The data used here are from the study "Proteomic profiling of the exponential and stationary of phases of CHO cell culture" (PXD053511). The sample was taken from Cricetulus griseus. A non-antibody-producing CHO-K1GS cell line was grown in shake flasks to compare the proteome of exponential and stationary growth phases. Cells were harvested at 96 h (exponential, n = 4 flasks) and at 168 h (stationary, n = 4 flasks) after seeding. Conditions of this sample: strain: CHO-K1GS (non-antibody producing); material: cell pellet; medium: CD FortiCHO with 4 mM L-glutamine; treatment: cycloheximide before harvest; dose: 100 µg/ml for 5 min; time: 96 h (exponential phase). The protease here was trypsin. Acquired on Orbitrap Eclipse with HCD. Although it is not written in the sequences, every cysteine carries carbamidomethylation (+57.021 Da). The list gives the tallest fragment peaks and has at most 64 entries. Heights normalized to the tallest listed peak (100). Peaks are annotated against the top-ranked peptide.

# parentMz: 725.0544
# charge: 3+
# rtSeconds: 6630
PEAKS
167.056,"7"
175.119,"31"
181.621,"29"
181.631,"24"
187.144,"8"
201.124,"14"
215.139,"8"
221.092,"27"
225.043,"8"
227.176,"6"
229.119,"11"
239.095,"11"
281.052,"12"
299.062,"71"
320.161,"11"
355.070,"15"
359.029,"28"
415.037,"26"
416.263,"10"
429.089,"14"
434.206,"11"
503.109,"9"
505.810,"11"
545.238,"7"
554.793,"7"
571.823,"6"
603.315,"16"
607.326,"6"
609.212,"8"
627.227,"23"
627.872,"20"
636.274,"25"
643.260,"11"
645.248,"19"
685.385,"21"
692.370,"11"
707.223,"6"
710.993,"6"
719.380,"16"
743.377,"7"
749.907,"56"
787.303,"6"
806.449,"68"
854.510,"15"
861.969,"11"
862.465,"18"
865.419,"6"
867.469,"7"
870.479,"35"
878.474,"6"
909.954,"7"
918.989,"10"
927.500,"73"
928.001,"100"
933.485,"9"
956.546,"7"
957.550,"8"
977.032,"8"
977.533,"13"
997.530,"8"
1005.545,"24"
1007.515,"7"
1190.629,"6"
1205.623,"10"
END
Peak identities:
175.119 y1
201.124 internal VE-CO
221.092 b2
229.119 internal VE
320.161 b3
416.263 y4
434.206 b4
505.810 y9(2+)
545.238 b5-NH3
627.872 y11(2+)
685.385 y12(2+)
719.380 prec-NH3(3+)
749.907 y13(2+)
806.449 y14(2+)
854.510 y8
861.969 y15-NH3(2+)
862.465 y15-NH3(2+)+i
870.479 y15(2+)
918.989 y16-NH3(2+)
927.500 y16(2+)
928.001 y16(2+)+i
977.032 y17(2+)
977.533 y17(2+)+i
1005.545 y18(2+)
Rank 1: YGVNQLEDMLRPLVEAGLR
Match probability: 0.99
Modifications: none
Matched intensity: 54%
Cleavages seen: 12 of 18
Source protein: Delta-aminolevulinic acid dehydratase (Alad, G3HHZ9)
Organism: Cricetulus griseus
Precursor neutral mass: 2172.141 Da
Order not fixed by the main ion series: M9-L10, P12-E15, A16-L18